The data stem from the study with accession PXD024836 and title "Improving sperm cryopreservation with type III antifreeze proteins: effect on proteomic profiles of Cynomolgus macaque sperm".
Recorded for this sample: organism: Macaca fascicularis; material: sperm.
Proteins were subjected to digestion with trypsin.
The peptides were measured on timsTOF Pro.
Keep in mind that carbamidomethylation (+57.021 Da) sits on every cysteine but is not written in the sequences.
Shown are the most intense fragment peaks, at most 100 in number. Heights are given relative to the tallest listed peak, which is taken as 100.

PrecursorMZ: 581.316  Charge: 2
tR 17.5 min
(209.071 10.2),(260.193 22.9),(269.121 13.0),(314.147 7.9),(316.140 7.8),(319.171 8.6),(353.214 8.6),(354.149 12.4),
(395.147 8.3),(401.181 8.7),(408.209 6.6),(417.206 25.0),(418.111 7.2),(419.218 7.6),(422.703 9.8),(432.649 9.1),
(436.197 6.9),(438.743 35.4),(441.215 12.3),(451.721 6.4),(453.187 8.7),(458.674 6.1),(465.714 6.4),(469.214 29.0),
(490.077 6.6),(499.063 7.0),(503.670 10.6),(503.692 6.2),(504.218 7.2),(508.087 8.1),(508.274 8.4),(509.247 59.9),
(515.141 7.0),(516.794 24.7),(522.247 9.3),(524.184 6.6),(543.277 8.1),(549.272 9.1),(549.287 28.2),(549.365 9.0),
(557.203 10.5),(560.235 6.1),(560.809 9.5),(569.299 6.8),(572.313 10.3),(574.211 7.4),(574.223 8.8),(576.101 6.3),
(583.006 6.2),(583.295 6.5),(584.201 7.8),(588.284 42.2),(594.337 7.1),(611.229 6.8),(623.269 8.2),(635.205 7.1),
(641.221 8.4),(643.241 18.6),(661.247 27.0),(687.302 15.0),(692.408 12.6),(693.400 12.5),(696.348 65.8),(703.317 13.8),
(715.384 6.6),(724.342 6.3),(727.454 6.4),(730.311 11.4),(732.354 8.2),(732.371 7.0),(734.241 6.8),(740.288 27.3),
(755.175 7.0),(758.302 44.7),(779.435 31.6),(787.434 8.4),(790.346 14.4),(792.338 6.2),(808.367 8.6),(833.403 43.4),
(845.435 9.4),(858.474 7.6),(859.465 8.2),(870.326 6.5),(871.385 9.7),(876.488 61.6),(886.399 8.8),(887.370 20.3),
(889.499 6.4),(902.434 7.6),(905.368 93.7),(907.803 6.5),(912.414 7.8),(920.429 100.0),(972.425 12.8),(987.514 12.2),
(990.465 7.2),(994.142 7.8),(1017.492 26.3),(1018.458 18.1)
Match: ERPSVYLAAR (prob. 0.99)
Monoisotopic mass: 1160.6302 Da; Backbone bonds with an ion: 8 of 9; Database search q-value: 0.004; Termini: one end was not made by the enzyme
Peaks accounted for: 269.121 (b2-NH3), 438.743 (y8++), 508.274 (y9-NH3++), 516.794 (y9++), 569.299 (b5), 572.313 (parent-H2O++), 692.408 (y6), 732.371 (b6), 779.435 (y7), 845.435 (b7), 858.474 (y8-H2O), 859.465 (y8-NH3), 876.488 (y8), 987.514 (b9)